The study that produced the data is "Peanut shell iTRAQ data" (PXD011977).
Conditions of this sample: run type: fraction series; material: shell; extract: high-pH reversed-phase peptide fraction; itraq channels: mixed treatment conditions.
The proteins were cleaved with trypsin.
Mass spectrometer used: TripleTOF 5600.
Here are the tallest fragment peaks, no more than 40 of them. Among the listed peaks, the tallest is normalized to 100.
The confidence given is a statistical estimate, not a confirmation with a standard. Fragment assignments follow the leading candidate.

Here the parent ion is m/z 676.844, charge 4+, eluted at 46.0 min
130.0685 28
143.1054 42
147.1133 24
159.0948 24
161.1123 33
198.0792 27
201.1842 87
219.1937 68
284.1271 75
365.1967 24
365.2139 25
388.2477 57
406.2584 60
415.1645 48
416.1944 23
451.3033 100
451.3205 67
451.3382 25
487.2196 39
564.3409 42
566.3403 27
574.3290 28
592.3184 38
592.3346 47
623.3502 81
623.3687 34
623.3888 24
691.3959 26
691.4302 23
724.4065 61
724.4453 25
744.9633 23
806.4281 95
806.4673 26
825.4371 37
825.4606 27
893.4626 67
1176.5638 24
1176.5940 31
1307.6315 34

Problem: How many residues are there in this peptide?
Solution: 19 amino acid residues.

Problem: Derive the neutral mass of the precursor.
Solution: Subtract 1.00728 from the m/z and multiply the result by 4: 2703.347 Da.

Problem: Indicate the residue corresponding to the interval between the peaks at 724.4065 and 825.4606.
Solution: The separation is 101.0541, consistent with threonine (T) at residue mass 101.0477.

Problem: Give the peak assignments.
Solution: 451.32 is y1 +K(itraq8) | 566.34 is y2 +D | 623.37 is y3 +G | 724.41 is y4 +T | 825.46 is y5 +T | 406.26 is b1 +(itraq8)-T | 592.33 is b2 +W | 691.40 is b3 +V | 806.43 is b4 +D | 893.46 is b5 +S | 1176.59 is b8 +PGE | 1307.63 is b9 +M | 574.33 is b2-H2O | 564.34 is a2 | 415.16 is int(PGEM)

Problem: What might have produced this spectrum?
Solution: (itraq8)-TWVDSPGEMIMTNLTTGDK(itraq8)
Confidence in the match: 99%
Close rivals: nothing close

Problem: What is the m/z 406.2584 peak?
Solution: The identity of the m/z 406.2584 peak is b1: the first residue (T), charge 1+.